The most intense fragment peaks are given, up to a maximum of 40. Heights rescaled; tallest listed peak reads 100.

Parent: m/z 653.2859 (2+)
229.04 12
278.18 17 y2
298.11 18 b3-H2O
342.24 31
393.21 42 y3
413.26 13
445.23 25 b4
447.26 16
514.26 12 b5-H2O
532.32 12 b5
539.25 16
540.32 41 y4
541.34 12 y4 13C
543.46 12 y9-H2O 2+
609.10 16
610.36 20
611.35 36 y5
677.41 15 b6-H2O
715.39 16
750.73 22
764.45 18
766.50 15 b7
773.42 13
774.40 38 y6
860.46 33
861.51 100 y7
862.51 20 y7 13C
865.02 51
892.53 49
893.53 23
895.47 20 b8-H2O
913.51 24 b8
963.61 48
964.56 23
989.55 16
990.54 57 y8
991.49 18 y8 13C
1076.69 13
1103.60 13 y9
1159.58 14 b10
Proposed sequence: N[Deamidated]SLESYAFN[Deamidated]MK
Confidence: very strong
Alternative assignments: -
Mods: deamidation on N1 and deamidation on N9
Taxon: Homo sapiens
Measured neutral mass: 1304.557 Da
Residues the ladder does not order: N1-S2

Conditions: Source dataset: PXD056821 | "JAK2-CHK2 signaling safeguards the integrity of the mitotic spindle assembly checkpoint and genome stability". Sample source (organism): Homo sapiens. The sample: strain: HEK293T; material: anti-myc immunoprecipitate from cell lysate; treatment: untreated; medium: DMEM with 10% fetal bovine serum; extract: anti-myc immunoprecipitation. Instrument for these spectra: LTQ Orbitrap Elite. Fragment m/z values are accurate only to about 0.5.